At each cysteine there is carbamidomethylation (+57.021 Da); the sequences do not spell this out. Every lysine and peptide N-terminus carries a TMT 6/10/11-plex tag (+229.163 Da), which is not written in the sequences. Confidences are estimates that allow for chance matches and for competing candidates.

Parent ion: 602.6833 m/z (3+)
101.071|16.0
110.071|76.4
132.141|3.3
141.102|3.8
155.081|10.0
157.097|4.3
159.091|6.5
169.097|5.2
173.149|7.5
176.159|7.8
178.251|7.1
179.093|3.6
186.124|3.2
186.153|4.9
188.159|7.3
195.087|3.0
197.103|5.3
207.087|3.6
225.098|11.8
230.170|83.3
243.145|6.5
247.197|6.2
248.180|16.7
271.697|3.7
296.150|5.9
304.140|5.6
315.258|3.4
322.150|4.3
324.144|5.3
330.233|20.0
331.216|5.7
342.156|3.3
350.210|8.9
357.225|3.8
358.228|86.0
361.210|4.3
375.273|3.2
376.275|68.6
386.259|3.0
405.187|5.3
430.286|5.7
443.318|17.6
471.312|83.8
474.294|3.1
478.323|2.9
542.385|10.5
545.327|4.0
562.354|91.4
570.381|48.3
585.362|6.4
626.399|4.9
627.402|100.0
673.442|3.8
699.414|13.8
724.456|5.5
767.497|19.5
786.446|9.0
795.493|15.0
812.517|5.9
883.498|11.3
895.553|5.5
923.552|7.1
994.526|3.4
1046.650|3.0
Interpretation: QLVGPAQPSHWK
Estimated confidence: 0.99
Modified residues: only the fixed ones
Molecular formula: C78[13C]8H134N20[15N]2O20
Error: -4.0 ppm
Share of listed intensity explained: 86%
Bonds covered: 11 of 11
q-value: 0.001
Protein's organism: Homo sapiens
Order not fixed by the main ion series: none
Interpreted peaks: imm Q (101.07), imm H (110.07), PA-28 internal (141.10), GP internal (155.08), VG internal (157.10), imm W (159.09), PA internal (169.10), SH-28 internal (197.10), SH-18 internal (207.09), SH internal (225.10), tag ion (230.17), HW-28 internal (296.15), PSH-18 internal (304.14), PSH internal (322.15), HW internal (324.14), a1 (330.23), y3^2 (350.21), b1 (358.23), y1 (376.28), a2 (443.32), b2 (471.31), a3 (542.39), y2-17 (545.33), y2 (562.35), b3 (570.38), b4 (627.40), y3 (699.41), b5 (724.46), a6 (767.50), y4 (786.45), b6 (795.49), y5 (883.50), a7 (895.55), b7 (923.55), y6-17 (994.53)

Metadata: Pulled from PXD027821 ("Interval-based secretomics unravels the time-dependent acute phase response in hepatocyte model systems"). organism=Homo sapiens. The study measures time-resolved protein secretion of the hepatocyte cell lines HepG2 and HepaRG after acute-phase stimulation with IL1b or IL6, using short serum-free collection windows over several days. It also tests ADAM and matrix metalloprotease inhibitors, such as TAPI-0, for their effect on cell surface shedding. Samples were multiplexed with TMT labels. Sample details: material: secretome (cell culture supernatant). enzyme=trypsin. MS instrument: Q Exactive.